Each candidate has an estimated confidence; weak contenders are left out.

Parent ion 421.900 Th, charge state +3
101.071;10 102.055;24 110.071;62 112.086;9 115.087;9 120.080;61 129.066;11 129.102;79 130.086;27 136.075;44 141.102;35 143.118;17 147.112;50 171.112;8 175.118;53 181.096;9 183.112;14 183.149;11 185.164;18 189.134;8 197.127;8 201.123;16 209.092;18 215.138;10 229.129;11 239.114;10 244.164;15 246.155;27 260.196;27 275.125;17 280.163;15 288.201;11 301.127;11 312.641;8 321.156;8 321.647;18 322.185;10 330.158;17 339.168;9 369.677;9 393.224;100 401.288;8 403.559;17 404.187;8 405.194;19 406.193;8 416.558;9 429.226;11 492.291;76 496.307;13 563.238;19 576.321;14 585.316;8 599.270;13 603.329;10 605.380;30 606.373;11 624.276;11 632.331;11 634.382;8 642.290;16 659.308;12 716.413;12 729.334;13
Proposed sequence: KYHTEIVFAR
Est. probability: 0.99
Close rivals: none
Modifications: none
Monoisotopic mass: 1262.6772 Da
Cleavages seen: 6 of 9
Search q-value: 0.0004
Protein match: Sodium/potassium-transporting ATPase subunit alpha-1 (ATP1A1, P05023)
Location: 683-692
Organism: Homo sapiens
Residues whose order the peaks leave open: K1-H3, T4-E5
Fragment matches:
102.055: Imm-E
110.071: Imm-H
112.086: Imm-R-NH3
120.080: Imm-F
136.075: Imm-Y
175.118: y1
229.129: y2-NH3
239.114: internal HT
246.155: y2
301.127: internal YH
321.156: b5-H2O^2
321.647: b5-NH3^2
330.158: b5^2
393.224: y3
429.226: b3
492.291: y4
605.380: y5
642.290: b5-NH3
659.308: b5
716.413: y6-H2O

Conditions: The sample was prepared from Homo sapiens. Sample conditions: material: cells; treatment: bait: FLAG-S-USP46; extract: tandem affinity purification (anti-FLAG then S-protein). Digestion was done with trypsin. Instrument: Q Exactive; fragmentation: HCD.